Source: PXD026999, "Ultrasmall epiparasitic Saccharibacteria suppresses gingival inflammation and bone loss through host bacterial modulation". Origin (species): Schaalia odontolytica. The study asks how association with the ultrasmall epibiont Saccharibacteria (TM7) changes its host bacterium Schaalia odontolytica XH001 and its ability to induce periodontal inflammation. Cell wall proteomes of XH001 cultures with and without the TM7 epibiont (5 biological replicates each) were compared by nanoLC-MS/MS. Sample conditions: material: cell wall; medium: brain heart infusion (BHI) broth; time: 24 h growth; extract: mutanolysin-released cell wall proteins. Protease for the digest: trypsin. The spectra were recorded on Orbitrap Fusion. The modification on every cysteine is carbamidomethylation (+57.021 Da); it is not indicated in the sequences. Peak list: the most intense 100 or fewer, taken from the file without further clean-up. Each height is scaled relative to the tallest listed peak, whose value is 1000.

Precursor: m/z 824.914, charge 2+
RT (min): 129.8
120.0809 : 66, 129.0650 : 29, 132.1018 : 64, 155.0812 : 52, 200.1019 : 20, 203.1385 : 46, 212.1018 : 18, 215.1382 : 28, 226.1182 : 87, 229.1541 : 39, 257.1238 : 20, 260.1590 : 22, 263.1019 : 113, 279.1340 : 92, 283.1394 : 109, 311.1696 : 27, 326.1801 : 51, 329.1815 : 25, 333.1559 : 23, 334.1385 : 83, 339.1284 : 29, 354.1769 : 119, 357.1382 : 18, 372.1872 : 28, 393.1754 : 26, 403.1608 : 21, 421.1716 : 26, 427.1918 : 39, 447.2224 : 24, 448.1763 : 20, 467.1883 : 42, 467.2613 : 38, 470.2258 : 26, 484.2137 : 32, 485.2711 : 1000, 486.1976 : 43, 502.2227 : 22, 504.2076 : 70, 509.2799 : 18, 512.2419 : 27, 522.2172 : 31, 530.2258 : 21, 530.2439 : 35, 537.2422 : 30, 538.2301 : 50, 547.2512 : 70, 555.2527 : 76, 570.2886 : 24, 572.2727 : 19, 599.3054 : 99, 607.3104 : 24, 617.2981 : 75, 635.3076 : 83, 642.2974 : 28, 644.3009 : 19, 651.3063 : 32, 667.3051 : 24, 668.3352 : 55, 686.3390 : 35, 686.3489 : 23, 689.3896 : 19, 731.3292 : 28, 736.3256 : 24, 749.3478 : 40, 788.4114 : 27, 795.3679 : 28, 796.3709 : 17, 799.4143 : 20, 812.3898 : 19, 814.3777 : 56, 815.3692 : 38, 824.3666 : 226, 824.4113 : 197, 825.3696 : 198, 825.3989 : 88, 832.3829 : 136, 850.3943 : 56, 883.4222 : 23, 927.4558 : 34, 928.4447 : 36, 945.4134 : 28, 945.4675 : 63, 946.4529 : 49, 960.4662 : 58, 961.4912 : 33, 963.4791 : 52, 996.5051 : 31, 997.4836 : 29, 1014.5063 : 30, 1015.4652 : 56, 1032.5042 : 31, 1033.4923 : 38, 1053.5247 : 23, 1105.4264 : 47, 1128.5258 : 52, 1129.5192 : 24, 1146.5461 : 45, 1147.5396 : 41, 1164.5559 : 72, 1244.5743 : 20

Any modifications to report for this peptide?
No, none.

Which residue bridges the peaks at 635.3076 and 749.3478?
They sit 114.0402 apart, and that matches asparagine (N) (residue mass 114.0429).

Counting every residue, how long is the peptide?
Number of residues: 17.

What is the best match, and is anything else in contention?
FDASTINTISNPGAGAL
Match confidence: confident

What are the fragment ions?
485.2711 y6, 832.3829 b8-H2O, 354.1769 int PGAGA, 263.1019 b2, 283.1394 int PGAG, 599.3054 y7, 226.1182 int PGA, 635.3076 b6, 334.1385 b3, 617.2981 b6-H2O, 1164.5559 b11, 504.2076 b5-H2O, 120.0809 imm. F, 132.1018 y1, 945.4675 b9-H2O, 850.3943 b8, 668.3352 y8-H2O, 155.0812 int PG, 963.4791 b9, 946.4529 b9-NH3, 203.1385 y2, 1146.5461 b11-H2O, 1147.5396 b11-H2O M+1, 749.3478 b7, 1033.4923 b10-NH3, 996.5051 y11-H2O, 1032.5042 b10-H2O, 522.2172 b5, 1014.5063 y11, 997.4836 y11-NH3, 129.0650 int GA, 731.3292 b7-H2O, 215.1382 int TI, 311.1696 int TIN-H2O, 393.1754 a4, 421.1716 b4, 329.1815 int TIN, 607.3104 a6, 686.3489 y8, 260.1590 y3, 403.1608 b4-H2O, 200.1019 int AGA, 257.1238 int GAGA, 1244.5743 b12-NH3, 212.1018 int NP

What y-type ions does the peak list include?
y1, y2, y3, y6, y7, y8 and y11.

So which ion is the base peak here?
At m/z 485.2711: y6, corresponding to the last 6 residues (PGAGAL), charge 1+.